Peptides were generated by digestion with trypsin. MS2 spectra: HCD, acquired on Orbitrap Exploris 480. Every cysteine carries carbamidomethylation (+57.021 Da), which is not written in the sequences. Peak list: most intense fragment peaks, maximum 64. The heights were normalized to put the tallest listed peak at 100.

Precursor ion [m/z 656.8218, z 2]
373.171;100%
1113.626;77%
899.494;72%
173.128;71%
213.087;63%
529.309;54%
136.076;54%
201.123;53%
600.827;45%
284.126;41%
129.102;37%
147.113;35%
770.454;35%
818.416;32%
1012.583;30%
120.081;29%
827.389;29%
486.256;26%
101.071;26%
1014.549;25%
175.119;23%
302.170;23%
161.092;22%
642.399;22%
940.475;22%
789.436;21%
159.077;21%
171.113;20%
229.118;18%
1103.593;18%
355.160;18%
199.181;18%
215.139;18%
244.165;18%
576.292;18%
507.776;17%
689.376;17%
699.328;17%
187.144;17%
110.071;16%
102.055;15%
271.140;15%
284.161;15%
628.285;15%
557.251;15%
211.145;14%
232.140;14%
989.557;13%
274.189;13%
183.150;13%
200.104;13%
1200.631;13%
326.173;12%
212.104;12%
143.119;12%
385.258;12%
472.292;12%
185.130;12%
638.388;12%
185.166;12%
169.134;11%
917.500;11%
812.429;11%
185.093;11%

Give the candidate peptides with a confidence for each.
LDEAQAAQLPDAA, confident

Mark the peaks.
373.17: y4, 201.12: a2, 284.13: int PDA, 827.39: b8, 486.26: y5, 101.07: immonium Q, 161.09: y2, 940.48: b9, 229.12: b2, 355.16: y4-H2O, 699.33: b7, 102.06: immonium E, 271.14: int AQA, 628.29: b6, 557.25: b5, 326.17: int LPD

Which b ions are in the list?
b2, b5, b6, b7, b8 and b9.